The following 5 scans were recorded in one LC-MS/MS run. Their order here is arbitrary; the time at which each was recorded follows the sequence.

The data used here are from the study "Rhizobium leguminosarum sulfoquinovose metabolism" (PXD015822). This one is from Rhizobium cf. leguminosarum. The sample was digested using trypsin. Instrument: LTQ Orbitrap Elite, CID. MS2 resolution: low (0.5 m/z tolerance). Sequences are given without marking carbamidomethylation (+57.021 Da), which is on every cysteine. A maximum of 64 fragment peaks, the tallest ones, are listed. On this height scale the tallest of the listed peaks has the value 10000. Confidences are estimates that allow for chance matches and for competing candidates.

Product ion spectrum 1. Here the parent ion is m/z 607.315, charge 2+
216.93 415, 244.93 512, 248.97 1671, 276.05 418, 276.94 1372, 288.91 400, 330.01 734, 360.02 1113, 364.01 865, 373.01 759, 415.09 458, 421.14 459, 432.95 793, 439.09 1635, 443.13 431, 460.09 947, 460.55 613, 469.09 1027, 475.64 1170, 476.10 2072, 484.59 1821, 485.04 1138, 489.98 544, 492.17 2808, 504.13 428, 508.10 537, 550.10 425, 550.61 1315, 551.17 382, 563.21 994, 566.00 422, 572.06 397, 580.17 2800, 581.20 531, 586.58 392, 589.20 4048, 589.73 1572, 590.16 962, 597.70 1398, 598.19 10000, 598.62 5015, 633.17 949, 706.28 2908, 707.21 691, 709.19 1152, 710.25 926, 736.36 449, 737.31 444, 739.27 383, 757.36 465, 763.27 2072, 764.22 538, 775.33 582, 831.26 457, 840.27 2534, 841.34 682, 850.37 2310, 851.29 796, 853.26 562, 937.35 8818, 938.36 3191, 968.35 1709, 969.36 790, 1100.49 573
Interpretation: IYSSGPGLYTR
Probability correct: 99%
Matched peaks: 276.05 y2, 439.09 y3, 706.28 y6, 763.27 y7, 850.37 y8, 937.35 y9, 469.09 y9^2, 1100.49 y10, 550.61 y10^2, 276.94 b2, 364.01 b3, 508.10 b5, 775.33 b8, 421.14 y3-H2O, 460.09 y9-H2O^2, 757.36 b8-H2O, 248.97 a2, 598.19 precursor-H2O^2, 707.21 y6 13C, 764.22 y7 13C, 851.29 y8 13C
tR = 35.3 min

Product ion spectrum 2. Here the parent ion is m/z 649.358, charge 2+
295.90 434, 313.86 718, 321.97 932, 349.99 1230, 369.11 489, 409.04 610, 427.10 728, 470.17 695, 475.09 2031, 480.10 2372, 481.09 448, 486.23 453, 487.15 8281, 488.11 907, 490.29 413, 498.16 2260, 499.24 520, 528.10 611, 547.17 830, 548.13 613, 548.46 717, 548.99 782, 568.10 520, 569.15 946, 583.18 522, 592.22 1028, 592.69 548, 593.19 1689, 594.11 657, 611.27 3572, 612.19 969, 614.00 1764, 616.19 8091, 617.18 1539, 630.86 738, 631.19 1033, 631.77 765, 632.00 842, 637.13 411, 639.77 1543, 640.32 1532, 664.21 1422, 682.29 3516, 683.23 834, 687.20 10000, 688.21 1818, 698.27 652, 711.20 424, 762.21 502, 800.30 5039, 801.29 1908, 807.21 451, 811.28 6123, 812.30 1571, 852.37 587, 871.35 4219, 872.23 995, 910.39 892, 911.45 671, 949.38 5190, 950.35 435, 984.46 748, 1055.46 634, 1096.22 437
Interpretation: ELALALAEPQSR
Probability correct: 99%
Matched peaks: 487.15 y4, 616.19 y5, 687.20 y6, 800.30 y7, 871.35 y8, 984.46 y9, 1055.46 y10, 498.16 b5, 611.27 b6, 682.29 b7, 811.28 b8, 409.04 b4-H2O, 480.10 b5-H2O, 593.19 b6-H2O, 664.21 b7-H2O, 640.32 precursor-H2O^2, 481.09 b5-H2O 13C, 488.11 y4 13C, 499.24 b5 13C, 594.11 b6-H2O 13C, 612.19 b6 13C, 617.18 y5 13C, 683.23 b7 13C, 688.21 y6 13C, 801.29 y7 13C, 812.30 b8 13C, 872.23 y8 13C
tR = 59.3 min

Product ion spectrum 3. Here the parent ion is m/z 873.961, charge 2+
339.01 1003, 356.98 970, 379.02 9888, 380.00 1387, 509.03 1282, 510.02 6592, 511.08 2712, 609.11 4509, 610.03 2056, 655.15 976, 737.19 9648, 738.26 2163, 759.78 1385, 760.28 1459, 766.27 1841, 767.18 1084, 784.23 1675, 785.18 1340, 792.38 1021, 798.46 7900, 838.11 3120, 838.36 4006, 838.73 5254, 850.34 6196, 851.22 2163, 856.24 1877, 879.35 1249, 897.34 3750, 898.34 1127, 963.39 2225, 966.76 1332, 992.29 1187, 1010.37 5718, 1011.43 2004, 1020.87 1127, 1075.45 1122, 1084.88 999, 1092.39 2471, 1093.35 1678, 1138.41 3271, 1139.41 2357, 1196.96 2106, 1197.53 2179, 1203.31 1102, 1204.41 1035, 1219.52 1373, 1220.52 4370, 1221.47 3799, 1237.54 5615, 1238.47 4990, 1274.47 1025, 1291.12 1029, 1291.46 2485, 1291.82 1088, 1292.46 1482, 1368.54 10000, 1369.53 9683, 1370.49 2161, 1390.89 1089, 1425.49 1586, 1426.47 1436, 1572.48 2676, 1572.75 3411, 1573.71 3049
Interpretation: EVQVAQEILQVMGFR
Probability correct: 99%
Matched peaks: 379.02 y3, 510.02 y4, 609.11 y5, 737.19 y6, 850.34 y7, 963.39 y8, 1092.39 y9, 1220.52 y10, 1291.46 y11, 760.28 y13^2, 356.98 b3, 655.15 b6, 784.23 b7, 897.34 b8, 1010.37 b9, 1138.41 b10, 1237.54 b11, 1368.54 b12, 1425.49 b13, 1572.75 b14, 1274.47 y11-NH3, 339.01 b3-H2O, 509.03 b5-H2O, 766.27 b7-H2O, 879.35 b8-H2O, 992.29 b9-H2O, 1219.52 b11-H2O, 380.00 y3 13C, 511.08 y4 13C, 610.03 y5 13C, 738.26 y6 13C, 851.22 y7 13C, 898.34 b8 13C, 1011.43 b9 13C, 1093.35 y9 13C, 1139.41 b10 13C, 1221.47 y10 13C, 1238.47 b11 13C, 1369.53 b12 13C, 1426.47 b13 13C, 1573.71 b14 13C
tR = 114.8 min

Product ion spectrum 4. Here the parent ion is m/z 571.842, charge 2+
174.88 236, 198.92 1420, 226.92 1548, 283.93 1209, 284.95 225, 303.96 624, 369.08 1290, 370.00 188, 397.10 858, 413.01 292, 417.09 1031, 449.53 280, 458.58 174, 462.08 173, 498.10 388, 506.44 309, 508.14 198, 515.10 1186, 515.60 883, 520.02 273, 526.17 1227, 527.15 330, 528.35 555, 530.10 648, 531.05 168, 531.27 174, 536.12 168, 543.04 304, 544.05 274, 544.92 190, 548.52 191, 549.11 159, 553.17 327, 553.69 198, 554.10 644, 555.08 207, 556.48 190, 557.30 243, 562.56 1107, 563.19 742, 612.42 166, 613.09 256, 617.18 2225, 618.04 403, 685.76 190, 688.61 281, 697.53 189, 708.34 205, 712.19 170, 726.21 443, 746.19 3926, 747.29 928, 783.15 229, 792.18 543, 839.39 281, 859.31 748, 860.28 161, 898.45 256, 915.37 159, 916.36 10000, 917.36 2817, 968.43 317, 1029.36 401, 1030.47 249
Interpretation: ILGLESLLER
Probability correct: 99%
Matched peaks: 174.88 y1, 303.96 y2, 417.09 y3, 530.10 y4, 617.18 y5, 746.19 y6, 859.31 y7, 916.36 y8, 1029.36 y9, 515.10 y9^2, 226.92 b2, 283.93 b3, 397.10 b4, 526.17 b5, 613.09 b6, 726.21 b7, 839.39 b8, 968.43 b9, 898.45 y8-H2O, 508.14 b5-H2O, 708.34 b7-H2O, 198.92 a2, 369.08 a4, 498.10 a5, 562.56 precursor-H2O^2, 527.15 b5 13C, 531.05 y4 13C, 618.04 y5 13C, 747.29 y6 13C, 860.28 y7 13C, 917.36 y8 13C, 1030.47 y9 13C
tR = 93.3 min

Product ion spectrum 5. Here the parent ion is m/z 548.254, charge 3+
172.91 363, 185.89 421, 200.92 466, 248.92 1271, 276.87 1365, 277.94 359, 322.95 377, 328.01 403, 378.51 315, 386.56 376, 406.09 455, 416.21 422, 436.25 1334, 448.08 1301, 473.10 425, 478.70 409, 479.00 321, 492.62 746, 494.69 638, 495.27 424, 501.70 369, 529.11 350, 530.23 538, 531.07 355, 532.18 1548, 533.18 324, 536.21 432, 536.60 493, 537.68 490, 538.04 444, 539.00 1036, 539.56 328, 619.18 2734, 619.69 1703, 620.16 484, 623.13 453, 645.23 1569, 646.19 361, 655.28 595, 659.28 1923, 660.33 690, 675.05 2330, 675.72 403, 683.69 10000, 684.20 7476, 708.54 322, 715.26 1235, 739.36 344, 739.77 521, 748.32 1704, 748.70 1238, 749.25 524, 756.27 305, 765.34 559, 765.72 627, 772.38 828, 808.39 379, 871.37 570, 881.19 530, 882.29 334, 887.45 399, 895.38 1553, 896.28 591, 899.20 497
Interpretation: FEEYENSVLGYHR
Probability correct: 99%
Matched peaks: 532.18 y4, 645.23 y5, 416.21 y7^2, 619.18 y10^2, 683.69 y11^2, 748.32 y12^2, 276.87 b2, 406.09 b3, 899.20 b7, 248.92 y6^3 or a2, 533.18 y4 13C, 646.19 y5 13C
tR = 45.8 min